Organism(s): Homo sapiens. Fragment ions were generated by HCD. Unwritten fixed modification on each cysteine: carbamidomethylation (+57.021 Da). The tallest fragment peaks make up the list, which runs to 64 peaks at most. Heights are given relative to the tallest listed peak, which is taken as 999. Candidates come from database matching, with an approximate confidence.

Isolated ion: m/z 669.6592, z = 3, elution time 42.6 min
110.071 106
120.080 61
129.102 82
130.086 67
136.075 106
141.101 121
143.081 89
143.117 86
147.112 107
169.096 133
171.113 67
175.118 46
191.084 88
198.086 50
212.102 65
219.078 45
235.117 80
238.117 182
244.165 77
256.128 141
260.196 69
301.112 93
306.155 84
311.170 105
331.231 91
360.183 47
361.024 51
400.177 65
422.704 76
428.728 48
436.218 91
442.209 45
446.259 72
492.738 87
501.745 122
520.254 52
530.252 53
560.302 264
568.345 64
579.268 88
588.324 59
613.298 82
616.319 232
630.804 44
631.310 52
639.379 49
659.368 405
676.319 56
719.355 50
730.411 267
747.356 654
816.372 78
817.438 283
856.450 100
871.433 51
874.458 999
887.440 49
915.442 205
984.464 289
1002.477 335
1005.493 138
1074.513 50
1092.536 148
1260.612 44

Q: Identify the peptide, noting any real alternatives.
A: APHPNVMPASMGSAVNDALK - 99%

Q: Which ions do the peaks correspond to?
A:
  110.071 Imm-H
  129.102 y1-H2O
  130.086 y1-NH3
  141.101 a2
  143.117 internal AV-CO
  147.112 y1
  169.096 b2
  171.113 internal AV
  191.084 internal SM-CO
  212.102 internal PN
  219.078 internal SM
  235.117 internal PH
  238.117 internal PAS-H2O
  256.128 internal PAS
  260.196 y2
  301.112 internal NDA
  306.155 b3
  311.170 internal PNV
  331.231 y3
  400.177 internal AVND
  422.704 b8++
  428.728 y9-H2O++
  442.209 internal PNVM
  446.259 y4
  492.738 b10-H2O++
  501.745 b10++
  560.302 y5
  588.324 a6
  616.319 b6
  630.804 y13++
  631.310 y13++ isotope
  659.368 y6
  676.319 internal PHPNVM
  730.411 y7
  747.356 b7
  817.438 y8
  856.450 y9-H2O
  874.458 y9
  915.442 b9
  984.464 b10-H2O
  1002.477 b10
  1005.493 y10
  1074.513 y11-H2O
  1092.536 y11
  1260.612 y13

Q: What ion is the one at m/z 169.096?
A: The ion b2 gives the peak at m/z 169.096; it corresponds to the first 2 residues (AP), charge 1+.

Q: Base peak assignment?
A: The peak at m/z 874.458 is the ion y9, which here means the last 9 residues (GSAVNDALK), charge 1+.